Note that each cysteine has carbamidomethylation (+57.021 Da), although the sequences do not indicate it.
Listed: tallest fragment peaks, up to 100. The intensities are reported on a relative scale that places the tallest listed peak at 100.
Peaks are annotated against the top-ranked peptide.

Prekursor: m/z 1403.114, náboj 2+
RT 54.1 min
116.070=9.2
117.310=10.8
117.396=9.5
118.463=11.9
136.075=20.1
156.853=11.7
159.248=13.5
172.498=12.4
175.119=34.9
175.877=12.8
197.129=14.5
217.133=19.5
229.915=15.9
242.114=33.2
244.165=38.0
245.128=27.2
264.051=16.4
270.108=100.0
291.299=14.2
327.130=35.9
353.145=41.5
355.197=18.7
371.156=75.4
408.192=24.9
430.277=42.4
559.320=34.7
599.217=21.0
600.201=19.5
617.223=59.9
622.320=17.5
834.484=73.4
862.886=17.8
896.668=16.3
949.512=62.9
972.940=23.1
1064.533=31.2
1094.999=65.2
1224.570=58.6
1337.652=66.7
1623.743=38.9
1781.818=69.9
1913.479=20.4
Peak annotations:
y1 +R	175.119
y4 +ALA	430.277
y5 +E	559.320
y7 +FK	834.484
y8 +D	949.512
y9 +D	1064.533
y10 +C	1224.570
y11 +I	1337.652
y14 +GND	1623.743
y16 +GT	1781.818
y17 2+ +Y	972.940
y19 2+ +PF	1094.999
b2 +[+26.0157]-NE	270.108
b3 +T	371.156
b5 +MD	617.223
b3-H2O	353.145
b5-H2O	599.217
b5-NH3	600.201
a2	242.114
int PF-CO	217.133
int PF	245.128
int PFY	408.192
imm(Y)	136.075
Possible identities:
1) [+26.0157]-NETMDPFYGTGNDICDDFKEALAR (confidence 0.85)
Matched intensity: 77% | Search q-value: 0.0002 | Measured neutral mass: 2804.213 Da | Order taken from the database: N1-E2, M4-D5, P6-F7, G9-T10, G11-D13, F18-K19, A21-A23

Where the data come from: organism=Prevotella intermedia ATCC 25611 = DSM 20706. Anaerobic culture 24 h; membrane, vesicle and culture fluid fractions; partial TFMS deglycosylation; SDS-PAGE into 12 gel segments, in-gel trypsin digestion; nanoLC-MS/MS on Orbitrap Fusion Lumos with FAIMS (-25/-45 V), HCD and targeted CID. Conditions of this sample: strain: ATCC 25611; medium: brain-heart infusion and tryptic soy broth with hemin, vitamin K and cysteine; time: 24 h growth. Digestion protease: trypsin. The spectra were recorded on Orbitrap Fusion Lumos.